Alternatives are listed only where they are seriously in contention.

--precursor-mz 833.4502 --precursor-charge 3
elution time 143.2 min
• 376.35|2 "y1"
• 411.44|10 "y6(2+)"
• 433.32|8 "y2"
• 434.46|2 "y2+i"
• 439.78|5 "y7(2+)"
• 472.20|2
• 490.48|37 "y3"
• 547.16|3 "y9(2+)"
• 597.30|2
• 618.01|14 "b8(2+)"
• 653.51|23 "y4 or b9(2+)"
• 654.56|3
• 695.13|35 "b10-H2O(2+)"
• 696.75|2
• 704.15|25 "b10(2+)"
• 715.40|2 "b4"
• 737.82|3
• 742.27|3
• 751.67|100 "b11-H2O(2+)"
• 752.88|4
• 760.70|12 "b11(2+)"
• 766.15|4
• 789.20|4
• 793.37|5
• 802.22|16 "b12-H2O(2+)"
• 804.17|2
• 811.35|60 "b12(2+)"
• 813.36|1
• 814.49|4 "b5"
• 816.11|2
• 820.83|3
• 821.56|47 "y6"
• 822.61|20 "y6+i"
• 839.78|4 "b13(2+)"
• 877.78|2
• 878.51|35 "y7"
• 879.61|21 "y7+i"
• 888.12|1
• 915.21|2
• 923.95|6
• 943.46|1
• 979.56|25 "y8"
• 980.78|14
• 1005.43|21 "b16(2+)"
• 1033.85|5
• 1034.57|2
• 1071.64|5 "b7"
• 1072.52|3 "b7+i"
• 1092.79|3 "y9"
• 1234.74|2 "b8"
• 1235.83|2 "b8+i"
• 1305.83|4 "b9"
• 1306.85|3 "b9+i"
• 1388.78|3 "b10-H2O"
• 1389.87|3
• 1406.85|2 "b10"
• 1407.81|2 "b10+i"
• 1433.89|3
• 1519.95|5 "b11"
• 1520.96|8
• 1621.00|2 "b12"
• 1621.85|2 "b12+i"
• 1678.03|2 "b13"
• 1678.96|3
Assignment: (tmt)-ALWDVEQYATITGPAYGGK(tmt) - very high, 99%
Calculated monoisotopic mass: 2497.3259 Da
Error: +1.2 ppm
Cleavages seen: 12 of 18
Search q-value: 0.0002
From protein: Succinylglutamate desuccinylase / Aspartoacylase family protein (PAPYR_6486, A0ABQ8UKW6)
Residues: 45-63
Stretches of unproven order: A1-D4, E6-Q7, P14-Y16

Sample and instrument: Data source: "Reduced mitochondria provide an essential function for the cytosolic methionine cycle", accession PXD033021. The sample is from Paratrimastix pyriformis. Sample conditions: material: cells; tmt channels: differential centrifugation subcellular fractions (LOPIT). For digestion, trypsin was used. MS2 spectra: CID, acquired on Orbitrap Fusion. Fragment masses are of low resolution, good to about 0.5 m/z.